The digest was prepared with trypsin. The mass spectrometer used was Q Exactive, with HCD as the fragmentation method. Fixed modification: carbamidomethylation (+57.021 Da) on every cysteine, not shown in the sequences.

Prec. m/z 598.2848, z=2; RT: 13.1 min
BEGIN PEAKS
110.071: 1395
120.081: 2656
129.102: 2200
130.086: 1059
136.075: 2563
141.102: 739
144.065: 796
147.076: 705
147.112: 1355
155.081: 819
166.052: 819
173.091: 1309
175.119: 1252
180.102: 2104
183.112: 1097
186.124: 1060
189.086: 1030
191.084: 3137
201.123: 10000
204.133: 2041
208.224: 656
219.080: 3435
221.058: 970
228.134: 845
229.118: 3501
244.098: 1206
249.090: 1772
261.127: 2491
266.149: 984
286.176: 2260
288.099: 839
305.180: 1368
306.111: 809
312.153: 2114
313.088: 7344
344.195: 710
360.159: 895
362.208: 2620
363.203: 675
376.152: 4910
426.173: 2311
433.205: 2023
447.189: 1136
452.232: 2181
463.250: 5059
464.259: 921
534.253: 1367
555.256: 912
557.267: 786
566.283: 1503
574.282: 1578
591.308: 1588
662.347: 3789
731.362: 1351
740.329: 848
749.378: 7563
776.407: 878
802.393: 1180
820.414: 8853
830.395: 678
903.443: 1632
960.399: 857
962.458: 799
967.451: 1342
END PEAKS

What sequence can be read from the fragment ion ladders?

The precursor's neutral mass is 1194.555 Da, given m/z 598.2848 and charge 2+.

y series, C-terminal residue first, counted from water plus a proton (19.018):
y1 147.112: +128.094 = K
y2 204.133: +57.021 = G
y3 305.180: +101.047 = T
y5 463.250: +158.070 = a gap that fits A + S, or G + T (order open)
y6 591.308: +128.058 = Q
y7 662.347: +71.039 = A
y8 749.378: +87.031 = S
y9 820.414: +71.036 = A
y10 967.451: +147.037 = M(+15.99)
The gap from the last y ion to the whole peptide (MH+) is 228.11, which corresponds to a gap that fits D + L/I, or E + V, or M + P (order open)

b series from the N-terminal end, starting value H+ (1.007):
b2 229.118: +228.111 = a gap that fits D + L/I, or E + V, or M + P (order open)
b3 376.152: +147.034 = M(+15.99)
b4 447.189: +71.037 = A

Sequence with mass gaps: <228.111>M(+15.99)ASAQ<158.070>TGK.

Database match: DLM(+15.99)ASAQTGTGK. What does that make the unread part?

- DL: calculated 228.111, observed 228.111
- TG: calculated 158.069, observed 158.070
The whole peptide comes to 1194.555 Da, against 1194.555 measured.

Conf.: very high
Assigned peaks: y1-H2O+ (129.102); y1-NH3+ (130.086); y1+ (147.112); y2-H2O+ (186.124); internal M(+15.99)A-CO (191.084); a2+ (201.123); y2+ (204.133); internal M(+15.99)A (219.080); b2+ (229.118); internal LM(+15.99) (261.127); internal M(+15.99)AS-H2O (288.099); y3+ (305.180); internal M(+15.99)AS (306.111); b3-CH4SO+ (312.153); y4-H2O+ (344.195); b3+ (376.152); b4+ (447.189); y5+ (463.250); p-CH4SO++ (566.283); y6-NH3+ (574.282); y6+ (591.308); y7+ (662.347); y8-H2O+ (731.362); y8+ (749.378); y9+ (820.414); y10+ (967.451)